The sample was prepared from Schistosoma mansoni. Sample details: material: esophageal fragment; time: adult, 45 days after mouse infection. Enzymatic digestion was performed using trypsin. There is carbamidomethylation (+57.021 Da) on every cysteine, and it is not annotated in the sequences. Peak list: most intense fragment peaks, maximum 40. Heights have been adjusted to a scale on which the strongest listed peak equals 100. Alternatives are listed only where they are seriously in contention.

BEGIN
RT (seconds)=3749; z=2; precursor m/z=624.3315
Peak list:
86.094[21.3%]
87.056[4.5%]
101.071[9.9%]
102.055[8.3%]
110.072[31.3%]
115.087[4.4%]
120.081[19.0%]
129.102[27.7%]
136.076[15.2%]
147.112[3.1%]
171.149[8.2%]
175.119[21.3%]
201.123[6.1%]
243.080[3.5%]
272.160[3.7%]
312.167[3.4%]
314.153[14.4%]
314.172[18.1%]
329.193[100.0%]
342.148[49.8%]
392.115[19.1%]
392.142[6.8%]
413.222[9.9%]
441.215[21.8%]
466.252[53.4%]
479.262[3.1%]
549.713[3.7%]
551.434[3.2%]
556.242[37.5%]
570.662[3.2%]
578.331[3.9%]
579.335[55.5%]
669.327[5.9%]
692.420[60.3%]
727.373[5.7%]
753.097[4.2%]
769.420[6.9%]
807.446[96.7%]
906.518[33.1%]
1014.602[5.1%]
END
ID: (pyro)-QMVVDILHPGR - secure, 99%
Modifications: cyclisation to pyroglutamate on the N-terminus; Chemical formula: C55H90N16O15S; Error: -0.6 ppm; Intensity explained: 80%; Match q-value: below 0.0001; Protein's organism: Schistosoma mansoni; Neutral mass: 1246.648 Da
Ion assignments:
86.09 → Imm-L/I
101.07 → Imm-Q
110.07 → Imm-H
175.12 → y(1)
243.08 → b(2)
312.17 → y(3)-NH3
314.15 → a(3)
314.17 → int. VVD
329.19 → y(3)
342.15 → b(3)
413.22 → a(4)
441.22 → b(4)
466.25 → y(4)
479.26 → int. DILH
556.24 → b(5)
579.34 → y(5)
669.33 → b(6)
692.42 → y(6)
807.45 → y(7)
906.52 → y(8)